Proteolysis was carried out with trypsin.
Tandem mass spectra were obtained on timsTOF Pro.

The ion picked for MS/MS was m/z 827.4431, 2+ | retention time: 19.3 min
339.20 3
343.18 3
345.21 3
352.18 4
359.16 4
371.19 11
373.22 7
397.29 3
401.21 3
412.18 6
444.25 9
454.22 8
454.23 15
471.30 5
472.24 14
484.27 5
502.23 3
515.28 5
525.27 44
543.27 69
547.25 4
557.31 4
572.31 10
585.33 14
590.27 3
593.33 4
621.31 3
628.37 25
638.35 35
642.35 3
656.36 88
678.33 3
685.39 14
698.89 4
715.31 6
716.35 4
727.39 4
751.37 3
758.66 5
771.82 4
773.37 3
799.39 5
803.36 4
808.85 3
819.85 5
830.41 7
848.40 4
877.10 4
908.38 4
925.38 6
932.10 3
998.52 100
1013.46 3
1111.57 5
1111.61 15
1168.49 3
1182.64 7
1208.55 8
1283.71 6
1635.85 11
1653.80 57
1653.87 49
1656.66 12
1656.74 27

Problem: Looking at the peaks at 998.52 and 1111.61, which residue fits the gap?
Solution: Spacing 113.09 -> leucine or isoleucine (L/I), residue mass 113.08.

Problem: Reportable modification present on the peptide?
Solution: No modification to report.

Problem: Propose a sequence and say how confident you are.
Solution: ADALTALPSELQAPTR
Reliability: near certain

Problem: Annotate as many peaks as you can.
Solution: 371.19 [b4]; 373.22 [y3]; 444.25 [y4]; 454.23 [b5-H2O]; 472.24 [b5]; 515.28 [a6]; 525.27 [b6-H2O]; 543.27 [b6]; 572.31 [y5]; 628.37 [a7]; 638.35 [b7-H2O]; 642.35 [y12(2+)]; 656.36 [b7]; 685.39 [y6]; 698.89 [y13(2+)]; 998.52 [y9]; 1111.61 [y10]; 1182.64 [y11]; 1283.71 [y12]; 1653.87 [precursor]

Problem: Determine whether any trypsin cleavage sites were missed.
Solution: No, none.

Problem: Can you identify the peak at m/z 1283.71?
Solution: m/z 1283.71 corresponds to y12, i.e. the last 12 residues (TALPSELQAPTR), charge 1+.

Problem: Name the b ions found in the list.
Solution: b4, b5, b6 and b7.